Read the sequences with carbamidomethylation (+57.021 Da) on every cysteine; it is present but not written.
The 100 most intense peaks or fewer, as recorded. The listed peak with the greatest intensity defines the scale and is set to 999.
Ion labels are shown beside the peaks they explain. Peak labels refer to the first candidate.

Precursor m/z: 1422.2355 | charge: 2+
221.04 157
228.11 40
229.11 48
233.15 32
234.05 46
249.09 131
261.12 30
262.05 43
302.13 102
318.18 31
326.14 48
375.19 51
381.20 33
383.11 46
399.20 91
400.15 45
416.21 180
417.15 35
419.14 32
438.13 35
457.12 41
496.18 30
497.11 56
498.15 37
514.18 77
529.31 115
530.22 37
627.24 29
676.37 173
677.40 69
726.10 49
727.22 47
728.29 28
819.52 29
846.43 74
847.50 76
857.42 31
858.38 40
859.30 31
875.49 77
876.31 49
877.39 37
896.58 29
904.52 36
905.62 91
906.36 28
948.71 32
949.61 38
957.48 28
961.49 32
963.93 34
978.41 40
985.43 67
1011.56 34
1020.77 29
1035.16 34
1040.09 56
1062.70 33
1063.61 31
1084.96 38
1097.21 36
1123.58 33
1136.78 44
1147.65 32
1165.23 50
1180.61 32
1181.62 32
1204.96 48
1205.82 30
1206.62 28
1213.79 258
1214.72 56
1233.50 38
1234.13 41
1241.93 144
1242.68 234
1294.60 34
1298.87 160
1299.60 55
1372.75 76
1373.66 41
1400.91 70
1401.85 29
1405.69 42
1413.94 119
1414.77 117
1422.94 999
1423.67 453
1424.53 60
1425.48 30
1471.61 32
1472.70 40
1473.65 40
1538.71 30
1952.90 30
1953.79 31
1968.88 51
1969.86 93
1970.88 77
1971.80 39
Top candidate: no peptide assigned
Precursor neutral mass: 2842.456 Da

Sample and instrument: Taxon: Homo sapiens. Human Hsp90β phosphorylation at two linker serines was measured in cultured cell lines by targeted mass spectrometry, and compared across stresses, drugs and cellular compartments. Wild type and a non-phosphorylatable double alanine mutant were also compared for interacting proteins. Instrument for these spectra: Orbitrap Fusion. MS2 resolution: low (0.5 m/z tolerance).